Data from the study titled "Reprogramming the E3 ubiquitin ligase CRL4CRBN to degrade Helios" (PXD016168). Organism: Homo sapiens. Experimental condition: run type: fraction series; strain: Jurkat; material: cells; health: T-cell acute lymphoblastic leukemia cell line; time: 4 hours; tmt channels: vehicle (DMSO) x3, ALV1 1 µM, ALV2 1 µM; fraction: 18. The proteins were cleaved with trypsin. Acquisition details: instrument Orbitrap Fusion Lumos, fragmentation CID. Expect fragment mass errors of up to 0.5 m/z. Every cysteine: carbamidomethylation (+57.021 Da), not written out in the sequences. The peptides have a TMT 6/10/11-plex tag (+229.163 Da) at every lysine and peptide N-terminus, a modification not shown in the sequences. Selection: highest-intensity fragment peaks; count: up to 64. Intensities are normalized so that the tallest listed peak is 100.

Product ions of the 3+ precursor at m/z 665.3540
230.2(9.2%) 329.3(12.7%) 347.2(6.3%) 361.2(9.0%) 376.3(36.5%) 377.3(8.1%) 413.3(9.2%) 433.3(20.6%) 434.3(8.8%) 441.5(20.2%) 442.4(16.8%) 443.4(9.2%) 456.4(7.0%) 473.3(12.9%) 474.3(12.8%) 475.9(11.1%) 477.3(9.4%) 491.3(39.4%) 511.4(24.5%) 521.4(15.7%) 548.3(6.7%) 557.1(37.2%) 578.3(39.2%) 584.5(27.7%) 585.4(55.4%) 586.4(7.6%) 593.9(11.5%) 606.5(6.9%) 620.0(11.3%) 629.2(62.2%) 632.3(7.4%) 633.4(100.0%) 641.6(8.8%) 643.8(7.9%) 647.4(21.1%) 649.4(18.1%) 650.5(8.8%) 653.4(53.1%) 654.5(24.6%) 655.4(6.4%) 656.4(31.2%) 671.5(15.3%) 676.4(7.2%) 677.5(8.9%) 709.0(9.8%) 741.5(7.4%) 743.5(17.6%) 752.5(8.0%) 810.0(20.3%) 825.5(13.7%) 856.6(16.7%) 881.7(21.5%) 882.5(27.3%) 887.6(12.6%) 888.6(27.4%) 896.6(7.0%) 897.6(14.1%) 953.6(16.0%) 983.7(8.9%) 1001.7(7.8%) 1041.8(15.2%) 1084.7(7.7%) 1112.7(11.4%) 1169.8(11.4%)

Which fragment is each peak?
y(1) +K	376.3
y(2) +D	491.3
y(3) +S	578.3
y(5) +CS	825.5
y(5)^2	413.3
y(6) +G	882.5
y(7) +A	953.6
y(7)^2	477.3
b(2) +LL	456.4
b(3) +Q	584.5
b(4) +S	671.5
b(6) +PL	881.7
b(7) +C	1041.8
b(7)^2	521.4
b(8) +A	1112.7
b(8)^2	557.1
b(9) +G	1169.8
b(9)^2	585.4
b(11)^2 +CS	709.0
b(12)^2 +S	752.5
b(13)^2 +D	810.0
y(4)-H2O	647.4
b(10)-H2O^2	656.4
b(12)-H2O^2	743.5
a(8)	1084.7
b(4)-H2O or y(10)-H2O^2	653.4
y(1) 13C	377.3

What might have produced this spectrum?
LLQSPLCAGCSSDK (prob. 99%)

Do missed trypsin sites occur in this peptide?
Missed sites: 0.

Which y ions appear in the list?
y1, y2, y3, y5, y6 and y7.